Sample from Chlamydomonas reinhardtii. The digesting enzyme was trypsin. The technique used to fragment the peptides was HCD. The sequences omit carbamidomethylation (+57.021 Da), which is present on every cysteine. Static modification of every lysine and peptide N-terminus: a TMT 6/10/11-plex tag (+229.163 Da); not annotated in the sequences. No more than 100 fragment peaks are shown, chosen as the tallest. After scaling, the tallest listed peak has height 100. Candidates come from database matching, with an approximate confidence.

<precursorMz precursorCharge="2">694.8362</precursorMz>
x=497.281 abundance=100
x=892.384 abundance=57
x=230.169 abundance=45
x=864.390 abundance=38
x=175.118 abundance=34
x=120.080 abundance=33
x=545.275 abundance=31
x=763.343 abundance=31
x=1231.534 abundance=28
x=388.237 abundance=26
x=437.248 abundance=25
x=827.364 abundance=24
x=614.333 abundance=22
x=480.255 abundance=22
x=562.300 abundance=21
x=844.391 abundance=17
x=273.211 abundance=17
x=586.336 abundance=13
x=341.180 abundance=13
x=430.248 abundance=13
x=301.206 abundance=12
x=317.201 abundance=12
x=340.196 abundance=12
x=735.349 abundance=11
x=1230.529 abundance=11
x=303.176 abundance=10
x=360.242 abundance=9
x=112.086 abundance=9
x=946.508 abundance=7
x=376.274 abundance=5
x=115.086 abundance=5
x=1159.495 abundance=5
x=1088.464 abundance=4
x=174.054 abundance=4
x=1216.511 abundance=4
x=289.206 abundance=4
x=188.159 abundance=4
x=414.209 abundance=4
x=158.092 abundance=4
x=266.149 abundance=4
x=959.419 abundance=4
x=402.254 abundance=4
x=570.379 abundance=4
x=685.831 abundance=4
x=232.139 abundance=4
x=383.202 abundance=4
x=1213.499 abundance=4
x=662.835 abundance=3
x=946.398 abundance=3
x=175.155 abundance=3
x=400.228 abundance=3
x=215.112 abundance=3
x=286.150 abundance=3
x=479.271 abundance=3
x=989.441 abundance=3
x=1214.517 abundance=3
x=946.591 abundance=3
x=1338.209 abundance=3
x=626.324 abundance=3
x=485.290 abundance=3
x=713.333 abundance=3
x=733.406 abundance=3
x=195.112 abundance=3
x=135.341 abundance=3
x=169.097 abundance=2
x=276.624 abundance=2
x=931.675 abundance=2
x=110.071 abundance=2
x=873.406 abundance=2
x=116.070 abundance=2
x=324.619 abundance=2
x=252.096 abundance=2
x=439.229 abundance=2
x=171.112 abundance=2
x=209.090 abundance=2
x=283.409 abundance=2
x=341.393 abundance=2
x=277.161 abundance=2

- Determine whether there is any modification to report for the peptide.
  Yep: dioxidation on W4.

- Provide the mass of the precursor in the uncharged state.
  Mass (neutral) 1387.658 Da, computed as (m/z − 1.00728) × 2.

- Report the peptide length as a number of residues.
  A total of 10 residues.

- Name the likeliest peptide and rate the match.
  * AEDW(diox)EPPAGR: 0.90

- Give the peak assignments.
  {"497.281": "y5", "892.384": "b5", "230.169": "tag ion", "864.390": "a5", "175.118": "y1", "545.275": "b3", "763.343": "b4", "827.364": "y7-NH3", "480.255": "y5-NH3", "844.391": "y7", "273.211": "a1", "430.248": "b2", "301.206": "b1", "735.349": "a4", "303.176": "y3", "112.086": "imm R-NH3", "1088.464": "y9", "158.092": "y1-NH3", "266.149": "internal PPA", "959.419": "y8", "402.254": "a2", "685.831": "precursor-H2O++", "232.139": "y2", "383.202": "y4-NH3", "400.228": "y4", "215.112": "y2-NH3", "286.150": "y3-NH3", "989.441": "b6", "626.324": "y6", "195.112": "internal PP", "169.097": "internal PA"}

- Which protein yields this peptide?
  Flagellar radial spoke protein 4 (RSP4, Q01656), residues 302 to 311.

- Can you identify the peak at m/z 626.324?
  For m/z 626.324, the assignment is y6: the last 6 residues (EPPAGR), charge 1+.